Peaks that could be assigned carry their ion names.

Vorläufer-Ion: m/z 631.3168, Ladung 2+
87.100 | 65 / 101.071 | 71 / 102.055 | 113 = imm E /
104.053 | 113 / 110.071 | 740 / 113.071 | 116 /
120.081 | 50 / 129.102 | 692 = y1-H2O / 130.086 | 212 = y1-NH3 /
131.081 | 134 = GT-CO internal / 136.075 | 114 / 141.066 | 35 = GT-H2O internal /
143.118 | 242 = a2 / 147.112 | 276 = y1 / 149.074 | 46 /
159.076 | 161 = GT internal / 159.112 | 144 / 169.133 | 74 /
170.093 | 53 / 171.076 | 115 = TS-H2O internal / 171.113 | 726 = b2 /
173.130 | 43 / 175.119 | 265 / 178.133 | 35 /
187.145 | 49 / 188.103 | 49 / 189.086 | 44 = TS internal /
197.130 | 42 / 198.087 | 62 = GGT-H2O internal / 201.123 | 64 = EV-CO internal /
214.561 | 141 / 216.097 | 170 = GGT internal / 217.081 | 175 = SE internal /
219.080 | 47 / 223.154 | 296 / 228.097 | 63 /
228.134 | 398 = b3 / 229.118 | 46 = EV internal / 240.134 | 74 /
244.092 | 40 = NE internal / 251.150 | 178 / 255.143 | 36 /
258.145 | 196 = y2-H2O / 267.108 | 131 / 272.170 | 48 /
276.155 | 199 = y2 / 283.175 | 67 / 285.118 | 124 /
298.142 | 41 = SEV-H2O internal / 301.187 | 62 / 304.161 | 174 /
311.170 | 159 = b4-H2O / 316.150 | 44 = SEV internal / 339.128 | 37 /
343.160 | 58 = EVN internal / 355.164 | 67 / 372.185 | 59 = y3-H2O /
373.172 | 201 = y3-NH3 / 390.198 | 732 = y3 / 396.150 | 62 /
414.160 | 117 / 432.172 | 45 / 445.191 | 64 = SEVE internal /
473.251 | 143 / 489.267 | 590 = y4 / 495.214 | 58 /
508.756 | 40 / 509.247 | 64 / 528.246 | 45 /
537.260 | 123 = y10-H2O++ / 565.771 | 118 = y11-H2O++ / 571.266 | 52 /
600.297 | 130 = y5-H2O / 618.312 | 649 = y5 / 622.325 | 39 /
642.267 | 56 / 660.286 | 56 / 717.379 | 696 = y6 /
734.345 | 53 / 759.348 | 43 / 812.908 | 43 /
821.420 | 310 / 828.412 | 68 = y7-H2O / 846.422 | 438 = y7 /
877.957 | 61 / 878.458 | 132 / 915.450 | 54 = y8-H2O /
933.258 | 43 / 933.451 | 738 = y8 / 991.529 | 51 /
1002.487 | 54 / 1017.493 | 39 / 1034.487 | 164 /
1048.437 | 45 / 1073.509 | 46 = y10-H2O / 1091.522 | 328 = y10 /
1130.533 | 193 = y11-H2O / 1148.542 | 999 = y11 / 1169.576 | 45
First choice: IGGTSEVEVNEK (99%)
Formula: C52H88N14O22
Explained intensity: 66%
Backbone bonds with an ion: 11 of 11
From protein: Heat shock protein 60 (DPMN_062056, A0A9D4HIY9)
Position in protein: 411-422
Protein's organism: Dreissena polymorpha
Precursor neutral mass: 1260.619 Da

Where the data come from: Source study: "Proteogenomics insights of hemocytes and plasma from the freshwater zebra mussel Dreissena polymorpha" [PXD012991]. The sample was prepared from Dreissena polymorpha. Enzymatic digestion was performed using trypsin. Data acquired on Q Exactive.